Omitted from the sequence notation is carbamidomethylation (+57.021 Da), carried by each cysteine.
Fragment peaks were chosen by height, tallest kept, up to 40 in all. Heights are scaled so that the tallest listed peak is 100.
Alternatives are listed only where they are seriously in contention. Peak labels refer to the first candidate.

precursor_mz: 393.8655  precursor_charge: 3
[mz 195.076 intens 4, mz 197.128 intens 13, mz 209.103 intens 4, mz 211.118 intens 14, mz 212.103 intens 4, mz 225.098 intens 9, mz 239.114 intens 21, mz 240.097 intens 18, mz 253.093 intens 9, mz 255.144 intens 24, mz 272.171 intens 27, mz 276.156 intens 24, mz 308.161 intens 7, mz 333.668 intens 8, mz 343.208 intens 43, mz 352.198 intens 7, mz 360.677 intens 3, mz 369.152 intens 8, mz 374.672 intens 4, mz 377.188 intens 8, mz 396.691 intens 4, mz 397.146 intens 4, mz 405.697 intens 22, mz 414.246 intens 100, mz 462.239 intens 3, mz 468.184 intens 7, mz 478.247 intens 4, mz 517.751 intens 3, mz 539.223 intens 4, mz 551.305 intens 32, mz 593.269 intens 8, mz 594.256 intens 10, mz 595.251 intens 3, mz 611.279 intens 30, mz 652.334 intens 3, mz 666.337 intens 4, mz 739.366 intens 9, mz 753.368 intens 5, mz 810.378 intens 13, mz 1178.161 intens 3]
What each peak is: 272.171 [y2], 343.208 [y3], 414.246 [y4], 551.305 [y5], 276.156 [y5++], 666.337 [y6], 333.668 [y6++], 753.368 [y7], 377.188 [y7++], 810.378 [y8], 405.697 [y8++], 462.239 [y9++], 255.144 [y2-NH3], 396.691 [y8-H2O++], 517.751 [y10-NH3++], 239.114 [b2-H2O], 240.097 [b2-NH3], 352.198 [b3-H2O], 611.279 [b6-H2O], 374.672 [b7-H2O++], 209.103 [internal HA], 225.098 [internal DH-CO], 253.093 [internal DH], 397.146 [internal GSDH]
Top candidate: QQLGSDHAAPR
How sure: firm
Mods: none | Elemental formula: C48H78N18O17 | Theoretical neutral mass: 1178.5792 Da | Mass error: -3.9 ppm | Share of listed intensity explained: 80% | Backbone bonds with an ion: 8 of 10 | Protein's organism: Leishmania mexicana | Residues whose order the peaks leave open: P10-R11

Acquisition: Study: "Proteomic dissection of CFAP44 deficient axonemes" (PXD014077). The origin of the sample is Leishmania mexicana MHOM/GT/2001/U1103. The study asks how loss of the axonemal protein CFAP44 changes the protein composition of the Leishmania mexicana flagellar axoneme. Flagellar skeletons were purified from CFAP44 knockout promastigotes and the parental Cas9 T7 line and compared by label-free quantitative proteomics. Proteins were subjected to digestion with trypsin. MS2 spectra: HCD, acquired on Q Exactive.